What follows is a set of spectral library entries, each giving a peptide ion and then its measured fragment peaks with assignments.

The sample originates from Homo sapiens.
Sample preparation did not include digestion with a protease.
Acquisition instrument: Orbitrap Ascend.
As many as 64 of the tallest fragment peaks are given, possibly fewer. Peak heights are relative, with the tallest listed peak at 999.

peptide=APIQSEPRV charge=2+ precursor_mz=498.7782
110.071 34
120.081 46
129.102 53
130.087 36
136.076 63
138.055 28
141.102 205 a2
159.113 46
169.097 82 b2
175.108 26
175.119 27
183.149 197 internal PI-CO
184.074 32
197.128 24
205.118 139
211.145 76 internal PI
212.103 27
226.155 26
228.134 47
242.150 44 internal IQ
249.099 38
272.172 46
282.182 46 b3
299.208 29
310.176 31
339.203 83 internal PIQ
340.180 36
341.958 25
349.186 33 y6-H2O++
354.213 47 y3-NH3
356.684 25
371.240 386 y3
374.212 28
385.068 27
399.212 37
410.240 75 b4
413.725 63
421.208 33
440.240 35 b8++
449.244 35
449.747 53
454.746 43 y8-NH3++
480.210 32
489.707 55
489.779 29
551.295 34
587.315 556 y5
616.306 54
626.319 37 b6
652.326 33
679.354 273
697.362 67 y6-H2O
698.347 69 y6-NH3
712.363 31
715.374 999 y6
769.386 140
792.435 300
794.414 61
797.405 39
828.459 701 y7
879.465 36 b8
892.054 33
925.512 809 y8
996.543 951 prec
Chance of being right: 99%

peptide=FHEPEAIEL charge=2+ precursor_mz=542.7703
121.084 29
129.103 107
132.102 45 y1
135.036 56
136.076 442
171.637 29
177.454 28
182.081 54
183.110 27
186.169 26
197.129 47
207.113 385
235.108 139
239.155 47
243.134 241 y2-H2O
243.477 27
253.093 35
285.135 44 b2
354.717 30
414.177 131 b3
426.236 105
460.816 34
494.717 40
499.183 41
533.309 52
587.351 171
640.271 46 b5
646.187 36
688.399 357
711.309 261 b6
818.537 41
824.396 320 b7
833.454 64
851.464 999
910.093 44
922.496 356
953.440 80 b8
1003.355 50
Chance of being right: 99%